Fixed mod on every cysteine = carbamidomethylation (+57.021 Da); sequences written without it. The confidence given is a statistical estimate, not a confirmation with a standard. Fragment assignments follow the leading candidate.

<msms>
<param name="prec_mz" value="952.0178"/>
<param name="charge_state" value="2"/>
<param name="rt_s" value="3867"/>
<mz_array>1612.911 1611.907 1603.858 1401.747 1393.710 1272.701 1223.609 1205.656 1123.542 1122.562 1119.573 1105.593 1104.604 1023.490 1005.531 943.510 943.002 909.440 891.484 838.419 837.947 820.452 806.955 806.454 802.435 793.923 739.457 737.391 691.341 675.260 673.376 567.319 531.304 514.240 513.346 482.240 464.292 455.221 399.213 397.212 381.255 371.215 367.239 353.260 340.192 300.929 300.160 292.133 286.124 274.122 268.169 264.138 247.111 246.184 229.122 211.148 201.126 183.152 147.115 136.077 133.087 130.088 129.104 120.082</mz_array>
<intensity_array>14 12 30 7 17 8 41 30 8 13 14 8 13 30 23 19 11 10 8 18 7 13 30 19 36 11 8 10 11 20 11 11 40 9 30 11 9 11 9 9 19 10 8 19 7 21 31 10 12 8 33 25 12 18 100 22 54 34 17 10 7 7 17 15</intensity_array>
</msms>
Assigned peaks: 147.115 [y1]; 739.457 [y6]; 1272.701 [y11]; 1401.747 [y12]; 1611.907 [y14]; 806.454 [y14++]; 292.133 [b2]; 129.104 [y1-H2O]; 130.088 [y1-NH3]; 274.122 [b2-H2O]; 264.138 [a2]; 943.002 [prec-H2O++]; 943.510 [prec-NH3++]; 120.082 [imm F]; 136.077 [imm Y]; 806.955 [y14++ 13C]; 1612.911 [y14 13C]
Peptide call: QYPLEDFSAIGLFFKK
Confidence in the match: probable
Other contenders: none in contention
Formula: C93H135N19O24
Monoisotopic mass: 1901.9927 Da
Share of listed intensity explained: 20%
Organism: Carnobacterium divergens
Observed mass: 1902.021 Da
Order not fixed by the main ion series: Q1-Y2, P3-L4, D6-I10, G11-K15

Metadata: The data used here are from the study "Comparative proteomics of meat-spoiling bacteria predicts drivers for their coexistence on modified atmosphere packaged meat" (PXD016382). Recorded for this sample: material: bacterial cells; medium: meat simulation medium; time: exponential growth phase. Proteins were subjected to digestion with trypsin. Spectra were acquired by HCD fragmentation; the instrument was Q Exactive HF-X.